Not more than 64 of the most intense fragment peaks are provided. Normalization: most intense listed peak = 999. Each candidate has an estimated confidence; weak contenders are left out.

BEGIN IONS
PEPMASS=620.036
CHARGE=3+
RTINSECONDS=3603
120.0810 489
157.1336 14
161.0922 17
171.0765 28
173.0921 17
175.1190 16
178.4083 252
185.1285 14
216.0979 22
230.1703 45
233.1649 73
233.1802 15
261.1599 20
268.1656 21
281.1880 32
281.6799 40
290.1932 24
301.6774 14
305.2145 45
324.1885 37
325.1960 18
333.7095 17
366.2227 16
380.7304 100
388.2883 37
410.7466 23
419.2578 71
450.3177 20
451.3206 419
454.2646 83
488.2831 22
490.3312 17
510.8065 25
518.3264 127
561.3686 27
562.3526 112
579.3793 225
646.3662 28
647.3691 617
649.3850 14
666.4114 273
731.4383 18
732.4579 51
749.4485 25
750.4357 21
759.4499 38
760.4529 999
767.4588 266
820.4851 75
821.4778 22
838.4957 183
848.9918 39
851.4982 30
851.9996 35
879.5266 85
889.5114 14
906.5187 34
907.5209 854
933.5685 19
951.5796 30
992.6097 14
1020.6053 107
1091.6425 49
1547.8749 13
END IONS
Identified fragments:
120.0810 imm. F
157.1336 internal IA-CO
173.0921 internal AT
185.1285 internal IA
216.0979 internal SQ
233.1649 internal LF-CO
261.1599 internal LF
281.6799 y2-NH3(2+)
290.1932 y2(2+)
305.2145 cleaved tag
325.1960 y3-NH3(2+)
333.7095 y3(2+)
410.7466 y5-H2O(2+)
419.2578 b1
451.3206 y1
490.3312 a2
518.3264 b2
561.3686 y2-H2O
562.3526 y2-NH3
579.3793 y2
647.3691 b3
649.3850 y3-NH3
666.4114 y3
732.4579 a4
749.4485 y4-H2O
750.4357 y4-NH3
760.4529 b4
767.4588 y4
820.4851 y5-H2O
838.4957 y5
879.5266 a5
889.5114 b5-H2O
907.5209 b5
933.5685 y6-H2O
951.5796 y6
992.6097 a6
1020.6053 b6
1091.6425 b7
ID: [+304.2071]-NVELFIATSQK[+304.2071]
How sure: almost certain, 99%
Calculated mass: 1857.0857 Da
Bond coverage: 10 of 10

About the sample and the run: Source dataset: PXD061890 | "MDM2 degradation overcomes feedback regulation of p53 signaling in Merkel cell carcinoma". Sample species: Homo sapiens. enzyme=trypsin. The instrument was Orbitrap Fusion Lumos, and the fragmentation method was HCD.